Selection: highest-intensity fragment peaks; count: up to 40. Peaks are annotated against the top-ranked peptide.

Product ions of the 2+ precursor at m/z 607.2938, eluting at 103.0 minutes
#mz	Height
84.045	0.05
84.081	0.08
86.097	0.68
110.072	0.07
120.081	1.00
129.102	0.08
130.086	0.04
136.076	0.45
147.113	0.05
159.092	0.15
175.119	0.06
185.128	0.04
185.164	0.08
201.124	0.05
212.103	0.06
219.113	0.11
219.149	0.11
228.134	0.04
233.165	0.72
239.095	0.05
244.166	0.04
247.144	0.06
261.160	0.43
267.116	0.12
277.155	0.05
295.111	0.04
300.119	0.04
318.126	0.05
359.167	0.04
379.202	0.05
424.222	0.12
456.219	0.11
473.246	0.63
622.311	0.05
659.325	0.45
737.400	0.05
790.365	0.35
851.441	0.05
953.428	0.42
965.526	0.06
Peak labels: 86.10 L/I immonium; 120.08 F immonium; 136.08 Y immonium; 159.09 W immonium; 175.12 y(1); 212.10 int. PN; 233.17 a(2); 261.16 b(2); 267.12 int. YM-CO; 277.16 int. LY; 295.11 int. YM; 318.13 int. MW; 359.17 y(3)-NH3; 424.22 b(3); 456.22 y(4)-NH3; 473.25 y(4); 659.33 y(5); 790.37 y(6); 953.43 y(7)
Likeliest peptide: FLYMWPNSR
Estimated confidence: 0.99
Elemental formula: C58H80N14O13S
Mass error: -1.6 ppm
Intensity explained: 83%
Bond coverage: 5 of 8
Source protein: Methylcrotonoyl-CoA carboxylase beta chain, mitochondrial (mccc2, A0A8C4H512)
Location: 462-470
Residues whose order the peaks leave open: F1-L2, P6-S8

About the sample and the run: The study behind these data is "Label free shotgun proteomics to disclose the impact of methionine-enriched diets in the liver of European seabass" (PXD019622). Sample from Dicentrarchus labrax. The sample: material: liver; time: 85 days of feeding. The sample was digested using trypsin. Measured on Q Exactive.